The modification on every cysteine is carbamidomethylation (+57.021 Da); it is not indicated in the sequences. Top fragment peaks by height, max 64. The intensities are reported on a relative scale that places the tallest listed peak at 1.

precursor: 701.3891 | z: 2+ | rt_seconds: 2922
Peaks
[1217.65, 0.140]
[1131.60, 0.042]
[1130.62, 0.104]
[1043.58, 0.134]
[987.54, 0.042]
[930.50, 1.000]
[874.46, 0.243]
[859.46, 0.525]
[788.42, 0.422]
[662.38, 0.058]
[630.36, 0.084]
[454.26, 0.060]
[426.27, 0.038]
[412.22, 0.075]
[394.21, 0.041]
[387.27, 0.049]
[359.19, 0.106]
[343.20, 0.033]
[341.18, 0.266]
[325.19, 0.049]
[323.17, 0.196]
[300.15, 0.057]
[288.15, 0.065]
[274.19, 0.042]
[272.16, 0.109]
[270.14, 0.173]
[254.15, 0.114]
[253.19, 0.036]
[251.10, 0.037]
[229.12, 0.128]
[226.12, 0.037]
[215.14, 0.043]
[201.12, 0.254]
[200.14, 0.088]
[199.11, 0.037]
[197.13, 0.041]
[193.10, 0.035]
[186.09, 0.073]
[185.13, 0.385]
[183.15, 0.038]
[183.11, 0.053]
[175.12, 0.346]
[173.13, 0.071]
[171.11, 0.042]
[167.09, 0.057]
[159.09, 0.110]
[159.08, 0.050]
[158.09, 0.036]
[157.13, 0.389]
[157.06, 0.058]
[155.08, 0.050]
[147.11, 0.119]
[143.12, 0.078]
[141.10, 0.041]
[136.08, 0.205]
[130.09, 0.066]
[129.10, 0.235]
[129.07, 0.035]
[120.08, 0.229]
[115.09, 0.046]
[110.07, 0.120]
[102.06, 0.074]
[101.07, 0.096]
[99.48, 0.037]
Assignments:
175.12 y1
274.19 y2
387.27 y3
630.36 y5
788.42 y7
859.46 y8
930.50 y9
1043.58 y10
1130.62 y11
1217.65 y12
185.13 b2
272.16 b3
359.19 b4
158.09 y1-NH3
254.15 b3-H2O
341.18 b4-H2O
454.26 b5-H2O
157.13 a2
159.08 int AS
173.13 int LS-CO
183.11 int LS-H2O
186.09 int AN
201.12 int LS
270.14 int LSS-H2O
288.15 int LSS
343.20 int SIAA
102.06 immonium E
Ranking:
1) ALSSIAASANELVR (almost certain, 99%)
Precursor error: +0.9 ppm; Source protein: TATA-binding protein interacting (TIP20) domain-containing protein (PTTT1_LOCUS8438, A0A8J9X1Z0); Measured neutral mass: 1400.764 Da; Residues whose order the peaks leave open: A1-L2, S8-A9, N10-E11

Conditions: Sample species: Phaeodactylum tricornutum. Conditions of this sample: material: cells. The digest was prepared with trypsin. Instrument for these spectra: Q Exactive Plus.